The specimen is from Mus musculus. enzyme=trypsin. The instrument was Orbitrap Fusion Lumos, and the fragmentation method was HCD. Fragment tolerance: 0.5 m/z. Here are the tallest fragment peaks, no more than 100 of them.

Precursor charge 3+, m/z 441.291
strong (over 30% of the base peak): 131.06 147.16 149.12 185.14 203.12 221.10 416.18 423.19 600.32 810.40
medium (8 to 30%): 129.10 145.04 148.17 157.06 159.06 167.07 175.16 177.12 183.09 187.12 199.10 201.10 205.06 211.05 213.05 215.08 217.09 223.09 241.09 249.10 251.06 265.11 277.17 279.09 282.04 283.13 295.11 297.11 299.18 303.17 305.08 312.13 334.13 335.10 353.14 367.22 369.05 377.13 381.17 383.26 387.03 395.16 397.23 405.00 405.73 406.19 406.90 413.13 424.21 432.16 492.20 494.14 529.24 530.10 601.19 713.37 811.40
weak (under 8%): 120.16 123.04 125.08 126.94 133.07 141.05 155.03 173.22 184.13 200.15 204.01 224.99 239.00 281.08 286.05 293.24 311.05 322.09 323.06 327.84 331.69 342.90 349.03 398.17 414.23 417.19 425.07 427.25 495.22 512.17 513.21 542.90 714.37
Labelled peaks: 175.16 is y1, 303.17 is y2, 416.18 is y3, 529.24 is y4, 600.32 is y5, 713.37 is y6, 810.40 is y7, 405.73 is y7^2, 213.05 is b2, 312.13 is b3, 413.13 is b4, 305.08 is b6^2, 157.06 is y1-H2O, 286.05 is y2-NH3, 395.16 is b4-H2O, 185.14 is a2, 417.19 is y3 13C, 530.10 is y4 13C, 601.19 is y5 13C, 714.37 is y6 13C, 811.40 is y7 13C
Putative peptide: VLVTVPLAILQR - 0.99
Formula: C62H112N16O15
Monoisotopic mass: 1320.8493 Da
Intensity explained: 27%
Bond coverage: 10 of 11
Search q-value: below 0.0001
From protein: Lysine-specific histone demethylase 1B (Kdm1b, Q8CIG3)
Location: 629-640